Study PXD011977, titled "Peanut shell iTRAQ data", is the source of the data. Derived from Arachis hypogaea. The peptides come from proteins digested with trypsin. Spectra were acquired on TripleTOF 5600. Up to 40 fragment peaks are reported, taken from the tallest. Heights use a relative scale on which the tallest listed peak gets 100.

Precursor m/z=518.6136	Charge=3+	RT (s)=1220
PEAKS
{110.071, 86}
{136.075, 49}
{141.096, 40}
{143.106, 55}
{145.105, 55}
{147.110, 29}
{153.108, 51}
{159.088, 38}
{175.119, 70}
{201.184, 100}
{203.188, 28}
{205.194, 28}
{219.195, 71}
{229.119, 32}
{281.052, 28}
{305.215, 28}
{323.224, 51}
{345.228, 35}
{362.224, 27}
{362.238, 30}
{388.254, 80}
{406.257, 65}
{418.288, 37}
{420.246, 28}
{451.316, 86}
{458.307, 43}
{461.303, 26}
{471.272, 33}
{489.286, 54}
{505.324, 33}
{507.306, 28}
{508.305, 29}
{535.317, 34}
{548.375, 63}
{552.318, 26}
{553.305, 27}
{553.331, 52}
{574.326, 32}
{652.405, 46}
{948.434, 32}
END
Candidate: [+304.2054]-TTVEDMDLAVR
Match confidence: 50%
Alternatives: [+304.2054]-TTVEDMDIAVR, 50%
The sequence fits with Ile and with Leu.
Fragment matches (first sequence):
- y1, 175.119
- y3, 345.228
- y4, 458.307
- y8, 948.434
- b1, 406.257
- b2, 507.306